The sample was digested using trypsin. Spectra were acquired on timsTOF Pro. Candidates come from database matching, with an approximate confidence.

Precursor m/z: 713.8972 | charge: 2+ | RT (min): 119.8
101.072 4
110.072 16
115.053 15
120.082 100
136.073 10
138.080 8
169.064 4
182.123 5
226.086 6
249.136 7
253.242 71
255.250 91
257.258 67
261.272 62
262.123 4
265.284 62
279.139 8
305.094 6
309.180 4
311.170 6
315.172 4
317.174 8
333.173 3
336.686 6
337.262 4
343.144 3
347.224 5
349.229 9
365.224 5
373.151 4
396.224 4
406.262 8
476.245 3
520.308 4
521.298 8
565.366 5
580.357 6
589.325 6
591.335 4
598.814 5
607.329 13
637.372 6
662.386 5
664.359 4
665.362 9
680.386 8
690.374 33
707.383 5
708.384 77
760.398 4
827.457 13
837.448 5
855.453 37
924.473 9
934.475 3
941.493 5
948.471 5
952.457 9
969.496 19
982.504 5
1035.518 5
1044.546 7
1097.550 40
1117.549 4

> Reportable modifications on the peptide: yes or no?
Yes. To report: a TMTpro tag on the N-terminus.

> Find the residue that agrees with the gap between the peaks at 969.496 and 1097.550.
That is a gap of 128.054, so it matches glutamine (Q) (residue mass 128.059).

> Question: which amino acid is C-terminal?
Leucine or isoleucine, written L/I.

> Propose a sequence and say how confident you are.
(+304.21)-TNSTFNQVVL
Confidence: 99%

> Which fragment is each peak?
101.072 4 immonium Q
110.072 16 ?
115.053 15 ?
120.082 100 immonium F
136.073 10 ?
138.080 8 ?
169.064 4 ?
182.123 5 ?
226.086 6 ?
249.136 7 ?
253.242 71 ?
255.250 91 ?
257.258 67 ?
261.272 62 ?
262.123 4 ?
265.284 62 ?
279.139 8 ?
305.094 6 ?
309.180 4 ?
311.170 6 ?
315.172 4 ?
317.174 8 ?
333.173 3 ?
336.686 6 ?
337.262 4 ?
343.144 3 ?
347.224 5 ?
349.229 9 ?
365.224 5 ?
373.151 4 ?
396.224 4 ?
406.262 8 b1
476.245 3 ?
520.308 4 b2
521.298 8 ?
565.366 5 ?
580.357 6 ?
589.325 6 b3-H2O
591.335 4 ?
598.814 5 ?
607.329 13 ?
637.372 6 ?
662.386 5 ?
664.359 4 ?
665.362 9 ?
680.386 8 a4
690.374 33 b4-H2O
707.383 5 ?
708.384 77 b4
760.398 4 ?
827.457 13 a5
837.448 5 b5-H2O
855.453 37 b5
924.473 9 ?
934.475 3 ?
941.493 5 ?
948.471 5 ?
952.457 9 ?
969.496 19 b6
982.504 5 ?
1035.518 5 ?
1044.546 7 ?
1097.550 40 b7
1117.549 4 ?

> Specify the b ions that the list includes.
b1, b2, b4, b5, b6 and b7.

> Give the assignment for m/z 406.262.
The ion at m/z 406.262 is b1, corresponding to the first residue (T), charge 1+.